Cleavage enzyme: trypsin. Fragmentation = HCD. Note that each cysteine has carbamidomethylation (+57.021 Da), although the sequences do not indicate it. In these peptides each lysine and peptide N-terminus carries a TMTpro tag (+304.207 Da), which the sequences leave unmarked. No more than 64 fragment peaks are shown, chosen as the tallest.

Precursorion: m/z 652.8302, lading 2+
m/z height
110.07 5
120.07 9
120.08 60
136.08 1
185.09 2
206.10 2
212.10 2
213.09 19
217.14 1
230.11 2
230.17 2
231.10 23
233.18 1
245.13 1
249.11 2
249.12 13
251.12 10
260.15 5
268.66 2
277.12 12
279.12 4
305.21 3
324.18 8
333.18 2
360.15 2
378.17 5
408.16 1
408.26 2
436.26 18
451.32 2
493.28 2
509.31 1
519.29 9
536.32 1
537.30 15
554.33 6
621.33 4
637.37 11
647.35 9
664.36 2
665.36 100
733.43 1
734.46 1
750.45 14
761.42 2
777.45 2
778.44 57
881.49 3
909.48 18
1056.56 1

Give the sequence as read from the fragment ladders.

The precursor at m/z 652.8302, charge 2+, has a neutral mass of 1303.646 Da.

Start at 1.007 (a proton) and follow the b series from the N-terminus:
b1 436.26: +435.25 = M with the terminal +304.21
b2 537.30: +101.04 = T
b3 665.36: +128.06 = Q
b4 778.44: +113.08 = L/I
b5 909.48: +131.04 = M
b6 1056.56: +147.08 = F
Between the last b ion and the whole peptide (MH+ - H2O): 230.08 = maybe E + T; order not shown

From these steps alone: MTQLMF{230.08}. L = Leu or Ile.

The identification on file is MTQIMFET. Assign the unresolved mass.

ET weighs 230.090, for the gap of 230.08.
Whole peptide: calculated 1303.648 Da, measured 1303.646.

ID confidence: 99%
Labelled peaks:
  120.07 y(1)+
  249.11 y(2)+
  436.26 b(1)+
  537.30 b(2)+
  665.36 b(3)+
  778.44 b(4)+
  909.48 b(5)+
  1056.56 b(6)+
  231.10 y(2)-H2O+
  378.17 y(3)-H2O+
  519.29 b(2)-H2O+
  647.35 b(3)-H2O+
  761.42 b(4)-NH3+
  408.26 a(1)+
  509.31 a(2)+
  637.37 a(3)+
  750.45 a(4)+
  881.49 a(5)+
  212.10 int. TQ-H2O
  217.14 int. IM-CO
  230.11 int. TQ
  245.13 int. IM
  249.12 int. FE-CO
  251.12 int. MF-CO
  277.12 int. FE
  279.12 int. MF
  408.16 int. MFE
  120.08 imm. F
  305.21 intact tag